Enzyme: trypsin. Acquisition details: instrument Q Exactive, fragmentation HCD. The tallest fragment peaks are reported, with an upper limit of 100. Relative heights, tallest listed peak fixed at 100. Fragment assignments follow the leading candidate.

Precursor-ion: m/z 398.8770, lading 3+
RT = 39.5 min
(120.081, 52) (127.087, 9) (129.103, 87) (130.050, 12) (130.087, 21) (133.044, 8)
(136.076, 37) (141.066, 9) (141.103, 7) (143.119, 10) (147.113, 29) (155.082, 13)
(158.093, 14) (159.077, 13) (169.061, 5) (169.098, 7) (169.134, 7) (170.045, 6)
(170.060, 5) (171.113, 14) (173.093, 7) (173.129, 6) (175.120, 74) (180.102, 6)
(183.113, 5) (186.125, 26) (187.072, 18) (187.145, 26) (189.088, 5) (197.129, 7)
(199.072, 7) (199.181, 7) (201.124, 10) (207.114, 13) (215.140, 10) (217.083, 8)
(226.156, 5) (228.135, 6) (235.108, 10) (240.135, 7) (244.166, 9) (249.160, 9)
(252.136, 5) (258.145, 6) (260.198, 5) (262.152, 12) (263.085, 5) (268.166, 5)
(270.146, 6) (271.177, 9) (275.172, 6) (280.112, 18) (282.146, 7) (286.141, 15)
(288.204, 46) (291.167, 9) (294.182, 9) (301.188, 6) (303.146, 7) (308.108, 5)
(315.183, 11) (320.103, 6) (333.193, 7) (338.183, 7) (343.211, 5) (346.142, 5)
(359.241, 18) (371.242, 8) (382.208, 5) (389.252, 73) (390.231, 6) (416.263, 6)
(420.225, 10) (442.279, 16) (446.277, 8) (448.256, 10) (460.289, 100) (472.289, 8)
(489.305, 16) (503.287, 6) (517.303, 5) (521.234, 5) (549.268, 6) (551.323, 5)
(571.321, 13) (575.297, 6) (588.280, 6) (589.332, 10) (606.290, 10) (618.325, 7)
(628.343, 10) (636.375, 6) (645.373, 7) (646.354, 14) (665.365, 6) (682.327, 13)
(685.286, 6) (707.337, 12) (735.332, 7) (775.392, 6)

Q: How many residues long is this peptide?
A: Number of residues: 11.

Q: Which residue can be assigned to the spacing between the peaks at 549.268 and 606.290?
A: The residue matching the gap of 57.022 is glycine (G), residue mass 57.021.

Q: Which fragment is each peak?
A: 120.081 imm(F) | 155.082 internal AT-H2O | 158.093 y1-NH3+ | 159.077 internal EG-CO | 169.061 internal EG-H2O | 169.098 b2-NH3+ | 173.093 internal AT | 175.120 y1+ | 186.125 b2+ | 187.072 internal EG | 187.145 internal TL-CO | 189.088 internal SE-CO | 197.129 internal TL-H2O | 199.072 internal SE-H2O | 207.114 internal FS-CO | 215.140 internal TL | 217.083 internal SE | 235.108 internal FS | 271.177 y2-NH3+ | 288.204 y2+ | 315.183 b3-H2O+ | 333.193 b3+ | 371.242 y3-H2O+ | 389.252 y3+ | 420.225 b4+ | 442.279 y4-H2O+ | 460.289 y4+ | 549.268 b5+ | 571.321 y5-H2O+ | 588.280 b6-H2O+ | 589.332 y5+ | 606.290 b6+ | 628.343 y6-H2O+ | 646.354 y6+ | 707.337 a7+ | 735.332 b7+ | 775.392 y7+

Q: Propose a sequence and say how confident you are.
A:
1. GKFSEGEATLR: 99%

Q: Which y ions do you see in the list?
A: y1, y2, y3, y4, y5, y6 and y7.